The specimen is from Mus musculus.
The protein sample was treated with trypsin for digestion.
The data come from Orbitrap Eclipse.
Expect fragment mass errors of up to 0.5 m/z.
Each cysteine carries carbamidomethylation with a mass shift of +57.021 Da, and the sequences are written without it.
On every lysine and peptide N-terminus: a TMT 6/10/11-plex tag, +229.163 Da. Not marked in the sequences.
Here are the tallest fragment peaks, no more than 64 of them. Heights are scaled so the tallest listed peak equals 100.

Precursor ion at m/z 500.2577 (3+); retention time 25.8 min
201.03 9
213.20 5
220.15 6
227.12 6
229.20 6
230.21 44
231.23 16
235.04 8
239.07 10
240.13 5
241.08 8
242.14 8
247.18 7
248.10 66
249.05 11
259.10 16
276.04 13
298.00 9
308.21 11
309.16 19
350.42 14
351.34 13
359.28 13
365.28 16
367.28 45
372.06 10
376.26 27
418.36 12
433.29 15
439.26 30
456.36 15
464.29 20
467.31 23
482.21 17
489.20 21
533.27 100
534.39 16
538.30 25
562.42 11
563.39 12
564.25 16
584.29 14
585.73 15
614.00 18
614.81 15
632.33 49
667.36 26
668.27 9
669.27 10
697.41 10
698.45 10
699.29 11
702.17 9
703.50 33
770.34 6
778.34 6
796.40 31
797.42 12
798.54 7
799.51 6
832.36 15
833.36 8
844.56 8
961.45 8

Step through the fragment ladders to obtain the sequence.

The precursor, m/z 500.2577 with charge state 3+, has neutral mass 1497.751 Da.

y fragments, read from the C-terminus, starting with one water and one proton (19.018):
y2 276.04: +257.02 = maybe A + W, or C(+57.02) + P, or E + Q, or R + T; order not shown
y3 439.26: +163.22 = Y
y4 538.30: +99.04 = V
y5 667.36: +129.06 = E
y6 796.40: +129.04 = E
Beyond the last y ion, up to the whole peptide (MH+): 702.36 = a gap that this step does not resolve

The b ions, taken from the N-terminus, build up from a proton (1.007):
b2 418.36: +417.35 = maybe G + M, or S + T, after taking off the terminal +229.16; order not shown
b3 533.27: +114.91 = D
b4 632.33: +99.06 = V
b5 703.50: +71.17 = A
b6 832.36: +128.86 = E
b7 961.45: +129.09 = E

The steps fix [gap 417.35]DVAEEVY[gap 257.02], where a mass stands for residues that they leave open.

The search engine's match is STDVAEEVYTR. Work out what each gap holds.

417.35: [TMT6plex]-ST, 417.243 by calculation
257.02: TR, 257.149 by calculation
Calculated mass 1497.751 Da; observed 1497.751 Da.

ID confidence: 0.99
Identified fragments:
  276.04 y2
  439.26 y3
  220.15 y3^2
  538.30 y4
  667.36 y5
  796.40 y6
  418.36 b2
  533.27 b3
  632.33 b4
  703.50 b5
  832.36 b6
  961.45 b7
  259.10 y2-NH3
  778.34 y6-H2O
  534.39 b3 13C
  668.27 y5 13C
  797.42 y6 13C
  833.36 b6 13C